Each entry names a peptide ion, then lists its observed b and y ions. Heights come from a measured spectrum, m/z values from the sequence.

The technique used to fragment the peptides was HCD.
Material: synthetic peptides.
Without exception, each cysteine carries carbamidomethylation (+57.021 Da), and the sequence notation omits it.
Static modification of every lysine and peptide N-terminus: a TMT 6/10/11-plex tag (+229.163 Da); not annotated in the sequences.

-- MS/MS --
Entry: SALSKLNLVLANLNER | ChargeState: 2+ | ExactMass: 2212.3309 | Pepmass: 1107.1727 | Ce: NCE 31
M/Z|rel_int|label
175.1190|100|y(1)
304.1616|11|y(2)
317.2022|21|b(1)
388.2393|46|b(2)
418.2045|21|y(3)
501.3234|53|b(3)
531.2885|22|y(4)
588.3555|29|b(4)
643.4158|8|b(8)(2+)
645.3315|32|y(5)
692.9500|29|b(9)(2+)
716.3686|62|y(6)
749.4921|28|b(10)(2+)
785.0106|32|b(11)(2+)
813.4987|17|y(12)(2+)
829.4526|69|y(7)
842.0321|42|b(12)(2+)
857.0146|28|y(13)(2+)
898.5741|18|b(13)(2+)
913.5567|29|y(14)(2+)
928.5211|38|y(8)
945.6133|50|b(5)
949.0753|41|y(15)(2+)
955.5956|16|b(14)(2+)
1020.1169|27|b(15)(2+)
1041.6051|24|y(9)
1058.6974|42|b(6)
1155.6481|39|y(10)
1172.7404|21|b(7)
1268.7321|30|y(11)
1285.8243|24|b(8)
1384.8928|33|b(9)
1497.9769|13|b(10)
1569.0140|9|b(11)

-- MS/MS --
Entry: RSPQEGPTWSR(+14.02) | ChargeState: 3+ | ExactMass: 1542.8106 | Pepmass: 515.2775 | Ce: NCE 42
M/Z|rel_int|label
189.1346|100|y(1)
193.6393|37|b(1)(2+)
237.1553|14|b(2)(2+)
276.1666|28|y(2)
285.6817|11|b(3)(2+)
330.6768|17|y(5)(2+)
349.7110|15|b(4)(2+)
386.2713|13|b(1)
414.2323|27|b(5)(2+)
442.7430|29|b(6)(2+)
462.2459|42|y(3)
491.2694|16|b(7)(2+)
541.7932|29|b(8)(2+)
563.2936|49|y(4)
570.3561|37|b(3)
634.8329|5|b(9)(2+)
660.3464|44|y(5)
678.3489|6|b(10)(2+)
698.4147|6|b(4)
717.3679|64|y(6)
827.4573|6|b(5)
846.4105|21|y(7)
884.4788|7|b(6)
1071.5217|10|y(9)
1158.5538|4|y(10)

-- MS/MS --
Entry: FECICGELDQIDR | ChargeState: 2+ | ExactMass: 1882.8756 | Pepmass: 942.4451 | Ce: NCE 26
M/Z|rel_int|label
175.1190|73|y(1)
290.1459|6|y(2)
377.2386|21|b(1)
403.2299|3|y(3)
506.2812|27|b(2)
531.2885|100|y(4)
646.3155|6|y(5)
666.3119|14|b(3)
759.3995|15|y(6)
779.3959|23|b(4)
888.4421|4|y(7)
939.4266|17|b(5)
945.4636|10|y(8)
996.4481|4|b(6)
1105.4943|19|y(9)
1125.4906|26|b(7)
1218.5784|10|y(10)
1238.5747|12|b(8)
1353.6017|74|b(9)
1378.6090|18|y(11)
1481.6603|9|b(10)
1507.6516|19|y(12)
1594.7443|4|b(11)
1709.7712|33|b(12)

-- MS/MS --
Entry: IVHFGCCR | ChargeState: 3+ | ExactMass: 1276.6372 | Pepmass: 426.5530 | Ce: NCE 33
M/Z|rel_int|label
175.1190|10|y(1)
290.1944|22|b(3)(2+)
335.1496|4|y(2)
343.2543|39|b(1)
350.1387|3|y(5)(2+)
363.7286|1|b(4)(2+)
392.2394|3|b(5)(2+)
418.6682|5|y(6)(2+)
442.3227|100|b(2)
468.2024|2|y(7)(2+)
472.2547|1|b(6)(2+)
495.1802|9|y(3)
552.2017|66|y(4)
579.3816|23|b(3)
699.2701|46|y(5)
836.3290|2|y(6)

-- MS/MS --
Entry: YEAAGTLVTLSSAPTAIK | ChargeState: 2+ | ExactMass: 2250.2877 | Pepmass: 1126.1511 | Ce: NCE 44
M/Z|rel_int|label
376.2757|62|y(1)
393.2336|43|b(1)
489.3598|23|y(2)
522.2761|100|b(2)
560.3969|19|y(3)
593.3132|57|b(3)
661.4446|4|y(4)
664.3503|42|b(4)
721.3718|53|b(5)
758.4974|30|y(5)
822.4195|67|b(6)
829.5345|6|y(6)
916.5665|2|y(7)
935.5035|37|b(7)
1003.5985|4|y(8)
1034.5720|21|b(8)
1135.6196|9|b(9)
1248.7037|3|b(10)

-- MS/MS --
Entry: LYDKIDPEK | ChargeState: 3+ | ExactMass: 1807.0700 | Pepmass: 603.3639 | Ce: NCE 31
M/Z|rel_int|label
343.2543|3|b(1)
376.2757|4|y(1)
489.8049|3|b(4)(2+)
546.3469|2|b(5)(2+)
594.3737|10|y(6)(2+)
602.3711|52|y(3)
603.8604|100|b(6)(2+)
621.3445|7|b(3)
651.8871|1|y(7)(2+)
652.3867|1|b(7)(2+)
716.9080|1|b(8)(2+)
717.3980|3|y(4)
733.4188|3|y(8)(2+)
1206.7135|2|b(6)

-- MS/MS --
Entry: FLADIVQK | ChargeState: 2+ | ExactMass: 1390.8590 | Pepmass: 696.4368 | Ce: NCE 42
M/Z|rel_int|label
376.2757|29|y(1)
377.2386|58|b(1)
490.3227|26|b(2)
504.3343|51|y(2)
561.3598|15|b(3)
603.4027|22|y(3)
676.3867|100|b(4)
716.4868|16|y(4)
789.4708|24|b(5)
831.5137|7|y(5)
888.5392|10|b(6)
902.5508|10|y(6)
1015.6349|6|y(7)
1016.5978|9|b(7)

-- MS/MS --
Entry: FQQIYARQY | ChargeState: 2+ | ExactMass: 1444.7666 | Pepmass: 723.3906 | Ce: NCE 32
M/Z|rel_int|label
182.0812|4|y(1)
310.1397|9|y(2)
377.2386|45|b(1)
466.2408|9|y(3)
505.2972|32|b(2)
537.2780|14|y(4)
568.8243|100|b(7)(2+)
632.8536|31|b(8)(2+)
633.3558|94|b(3)
700.3413|25|y(5)
746.4398|71|b(4)
813.4254|17|y(6)
909.5032|35|b(5)
941.4839|19|y(7)
980.5403|23|b(6)
1069.5425|34|y(8)
1136.6414|2|b(7)

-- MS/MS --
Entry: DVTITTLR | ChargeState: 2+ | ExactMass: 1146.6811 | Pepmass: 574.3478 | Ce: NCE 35
M/Z|rel_int|label
175.1190|100|y(1)
288.2030|5|y(2)
345.1971|43|b(1)
389.2507|5|y(3)
444.2656|19|b(2)
490.2984|7|y(4)
545.3132|38|b(3)
603.3824|6|y(5)
658.3973|34|b(4)
704.4301|20|y(6)
759.4450|32|b(5)
803.4985|39|y(7)
860.4927|27|b(6)

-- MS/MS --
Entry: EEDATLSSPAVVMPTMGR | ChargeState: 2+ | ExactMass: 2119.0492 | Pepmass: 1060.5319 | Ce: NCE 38
M/Z|rel_int|label
175.1190|23|y(1)
359.2128|28|b(1)
488.2554|21|b(2)
561.2814|34|y(5)
603.2823|100|b(3)
674.3195|29|b(4)
692.3218|18|y(6)
775.3671|40|b(5)
791.3903|12|y(7)
888.4512|27|b(6)
975.4832|13|b(7)
1058.5486|45|y(10)
1062.5153|25|b(8)
1145.5806|15|y(11)
1230.6051|14|b(10)
1232.6125|25|y(12)
1329.6736|15|b(11)
1345.6967|16|y(13)
1446.7444|11|y(14)
1517.7815|31|y(15)
1632.8083|6|y(16)

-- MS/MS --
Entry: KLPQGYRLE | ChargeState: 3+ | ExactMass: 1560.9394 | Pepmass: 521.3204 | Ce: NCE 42
M/Z|rel_int|label
148.0604|17|y(1)
261.1445|13|y(2)
294.2177|100|b(1)(2+)
350.7597|73|b(2)(2+)
399.2861|6|b(3)(2+)
417.2456|7|y(3)
431.7245|4|y(7)(2+)
463.3154|50|b(4)(2+)
491.8261|65|b(5)(2+)
573.3578|31|b(6)(2+)
580.3090|5|y(4)
587.4281|23|b(1)
637.3304|26|y(5)
700.5121|8|b(2)
765.3890|12|y(6)
862.4418|70|y(7)
975.5258|18|y(8)
982.6450|1|b(5)